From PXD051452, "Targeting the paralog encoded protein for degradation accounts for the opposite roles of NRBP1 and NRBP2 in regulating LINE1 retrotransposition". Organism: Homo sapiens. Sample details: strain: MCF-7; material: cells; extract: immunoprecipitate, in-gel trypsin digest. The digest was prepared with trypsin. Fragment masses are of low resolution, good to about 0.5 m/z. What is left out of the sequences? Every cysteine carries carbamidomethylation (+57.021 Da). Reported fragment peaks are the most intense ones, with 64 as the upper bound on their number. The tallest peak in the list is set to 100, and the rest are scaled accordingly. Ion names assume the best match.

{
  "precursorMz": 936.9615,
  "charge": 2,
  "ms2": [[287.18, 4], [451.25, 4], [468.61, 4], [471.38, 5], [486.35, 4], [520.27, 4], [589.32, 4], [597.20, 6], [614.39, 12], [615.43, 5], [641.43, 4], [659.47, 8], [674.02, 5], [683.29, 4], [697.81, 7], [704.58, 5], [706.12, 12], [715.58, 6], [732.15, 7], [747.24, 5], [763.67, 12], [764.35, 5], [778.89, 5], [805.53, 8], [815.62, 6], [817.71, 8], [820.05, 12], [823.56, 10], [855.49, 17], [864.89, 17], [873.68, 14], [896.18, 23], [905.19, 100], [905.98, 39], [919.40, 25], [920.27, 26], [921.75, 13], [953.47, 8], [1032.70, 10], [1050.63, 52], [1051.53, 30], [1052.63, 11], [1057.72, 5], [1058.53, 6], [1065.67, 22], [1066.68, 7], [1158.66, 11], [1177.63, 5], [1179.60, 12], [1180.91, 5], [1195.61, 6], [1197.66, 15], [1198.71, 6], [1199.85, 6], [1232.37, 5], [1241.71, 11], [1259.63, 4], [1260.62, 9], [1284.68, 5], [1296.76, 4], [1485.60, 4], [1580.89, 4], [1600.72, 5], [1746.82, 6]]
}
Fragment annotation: {"y(5)": 614.39, "y(5)+i": 615.43, "b(6)-NH3": 659.47, "y(12)²⁺": 706.12, "y(6)": 715.58, "y(13)²⁺": 763.67, "b(7)-H2O": 805.53, "y(14)²⁺": 820.05, "b(7)": 823.56, "y(8)": 953.47, "y(9)-H2O": 1032.70, "y(9)": 1050.63, "y(9)+i": 1051.53, "b(10)": 1158.66, "y(10)-H2O": 1179.60, "y(10)": 1197.66, "y(10)+i": 1198.71, "b(11)-H2O": 1241.71, "b(11)": 1259.63, "y(11)": 1296.76, "b(13)": 1485.60, "b(14)-H2O": 1580.89}
Matches:
- SFLDNVM[+15.9949]PHTTPELQK 99%
Modified residues: oxidation on M7
Chemical formula: C82H129N21O27S
Error: -0.2 ppm
Share of listed intensity explained: 35%
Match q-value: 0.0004
From protein: Trinucleotide repeat-containing gene 6A protein (TNRC6A, Q8NDV7)
Position in protein: 1485-1500